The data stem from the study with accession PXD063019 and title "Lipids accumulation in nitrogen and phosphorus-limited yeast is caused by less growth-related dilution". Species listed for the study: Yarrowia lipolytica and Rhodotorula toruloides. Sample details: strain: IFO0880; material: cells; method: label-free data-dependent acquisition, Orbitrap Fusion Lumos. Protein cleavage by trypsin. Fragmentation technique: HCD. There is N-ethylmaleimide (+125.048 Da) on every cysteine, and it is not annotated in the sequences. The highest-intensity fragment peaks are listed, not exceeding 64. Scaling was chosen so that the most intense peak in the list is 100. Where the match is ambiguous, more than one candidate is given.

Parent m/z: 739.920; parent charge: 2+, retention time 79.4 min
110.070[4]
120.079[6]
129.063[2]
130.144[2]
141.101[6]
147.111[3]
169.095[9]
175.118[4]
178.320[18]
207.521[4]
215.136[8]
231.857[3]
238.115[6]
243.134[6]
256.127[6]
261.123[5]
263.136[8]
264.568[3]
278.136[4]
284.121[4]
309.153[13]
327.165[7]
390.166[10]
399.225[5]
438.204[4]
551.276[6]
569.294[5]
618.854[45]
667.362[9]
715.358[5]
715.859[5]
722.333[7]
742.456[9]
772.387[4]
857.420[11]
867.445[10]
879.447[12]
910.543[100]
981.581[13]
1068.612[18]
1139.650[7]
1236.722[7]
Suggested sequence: ELPASAPAPFPILR (99%)
Elemental formula: C70H111N17O18
Calculated mass: 1477.8293 Da
Explained intensity: 62%
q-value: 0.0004
Neutral mass: 1477.825 Da
Order not fixed by the main ion series: E1-L2, P7-A8, P9-L13
Assignments:
120.079	F immonium
141.101	int(PA-CO)
169.095	int(PA)
175.118	y1
215.136	a2
238.115	int(PAS-H2O)
243.134	b2
256.127	int(PAS)
327.165	int(PASA)
551.276	b6-H2O
569.294	b6
618.854	y12++
742.456	y6
910.543	y8
981.581	y9
1068.612	y10
1139.650	y11